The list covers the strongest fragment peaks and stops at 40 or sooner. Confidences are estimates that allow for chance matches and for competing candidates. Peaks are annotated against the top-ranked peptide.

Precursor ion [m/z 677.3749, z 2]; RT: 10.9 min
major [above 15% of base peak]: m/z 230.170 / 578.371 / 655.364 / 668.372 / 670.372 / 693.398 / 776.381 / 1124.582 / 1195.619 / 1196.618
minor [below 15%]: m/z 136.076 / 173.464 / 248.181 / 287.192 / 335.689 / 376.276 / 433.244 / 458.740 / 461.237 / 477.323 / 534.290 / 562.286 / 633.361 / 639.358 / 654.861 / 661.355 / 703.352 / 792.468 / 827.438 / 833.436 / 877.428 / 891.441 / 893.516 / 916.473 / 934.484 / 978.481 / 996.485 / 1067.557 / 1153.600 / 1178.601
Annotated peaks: [(376.276, "y1"), (477.323, "y2"), (578.371, "y3"), (693.398, "y4"), (1067.557, "y7"), (287.192, "b1"), (661.355, "b4"), (776.381, "b5"), (877.428, "b6"), (978.481, "b7"), (633.361, "a4"), (668.372, "p-H2O^2"), (230.170, "whole tag")]
Peptide candidates:
#1 [+229.1629]-GLNM[+15.9949]DTTK[+229.1629]	confident, 99%
Formula: C51[13C]8H102N12[15N]2O19S
Theoretical neutral mass: 1352.7375 Da
Precursor mass error: -1.7 ppm
Matched intensity: 38%
Bonds covered: 5 of 7
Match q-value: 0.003
Measured neutral mass: 1352.735 Da
Stretches of unproven order: L2-M4

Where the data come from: The sample was taken from Thermochaetoides thermophila. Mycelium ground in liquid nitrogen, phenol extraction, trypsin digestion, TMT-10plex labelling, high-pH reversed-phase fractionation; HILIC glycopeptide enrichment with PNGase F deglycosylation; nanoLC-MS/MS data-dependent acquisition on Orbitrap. The sample: strain: CGMCC 3.17990; material: mycelium; medium: CCM medium; time: 3 days growth; temperature: 30, 50 and 55 °C mixed in one TMT set; fraction: 15. Proteins were proteolysed with trypsin. Instrument: Q Exactive Plus, HCD.